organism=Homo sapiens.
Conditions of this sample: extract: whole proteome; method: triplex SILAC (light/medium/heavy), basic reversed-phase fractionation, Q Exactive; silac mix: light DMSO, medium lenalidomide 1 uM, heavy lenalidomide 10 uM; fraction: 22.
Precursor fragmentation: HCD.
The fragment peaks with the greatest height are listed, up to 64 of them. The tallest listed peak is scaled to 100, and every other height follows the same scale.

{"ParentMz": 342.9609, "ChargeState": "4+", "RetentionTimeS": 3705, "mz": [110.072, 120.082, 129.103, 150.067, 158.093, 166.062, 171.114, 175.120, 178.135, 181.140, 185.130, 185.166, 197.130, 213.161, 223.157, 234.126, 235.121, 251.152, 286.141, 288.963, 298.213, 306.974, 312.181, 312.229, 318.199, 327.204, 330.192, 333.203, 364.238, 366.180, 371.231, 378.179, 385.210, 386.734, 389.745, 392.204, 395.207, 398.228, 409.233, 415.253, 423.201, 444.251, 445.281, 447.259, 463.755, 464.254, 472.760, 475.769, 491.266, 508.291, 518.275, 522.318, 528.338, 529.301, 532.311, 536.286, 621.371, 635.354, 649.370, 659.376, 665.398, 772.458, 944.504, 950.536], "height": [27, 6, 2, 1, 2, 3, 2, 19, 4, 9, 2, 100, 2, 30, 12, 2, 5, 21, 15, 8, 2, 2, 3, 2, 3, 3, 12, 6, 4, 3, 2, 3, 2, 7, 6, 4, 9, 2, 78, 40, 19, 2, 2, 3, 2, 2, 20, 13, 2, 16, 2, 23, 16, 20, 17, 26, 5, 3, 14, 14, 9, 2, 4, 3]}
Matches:
#1 VLVLGDLHIPHR [very high]
Modifications: none
Precursor error: +7.8 ppm
Bonds covered: 10 of 11
Neutral mass: 1367.814 Da
Order taken from the database: V1-L2
Fragment matches:
110.072 immonium H
158.093 y(1)-NH3
171.114 internal LG
175.120 y(1)
185.166 a(2)
213.161 b(2)
223.157 internal LH-CO
235.121 internal PH
251.152 internal LH
286.141 internal LGD
312.181 y(2)
312.229 b(3)
330.192 y(5)(2+)
364.238 internal LHI
366.180 internal DLH
385.210 internal VLGD
386.734 y(6)(2+)
392.204 y(3)-NH3
409.233 y(3)
415.253 b(8)-H2O(2+)
423.201 internal GDLH
444.251 y(7)(2+)
463.755 y(8)-H2O(2+)
464.254 y(8)-H2O(2+)+i
472.760 y(8)(2+)
522.318 y(4)
529.301 y(9)(2+)
659.376 y(5)
772.458 y(6)
944.504 y(8)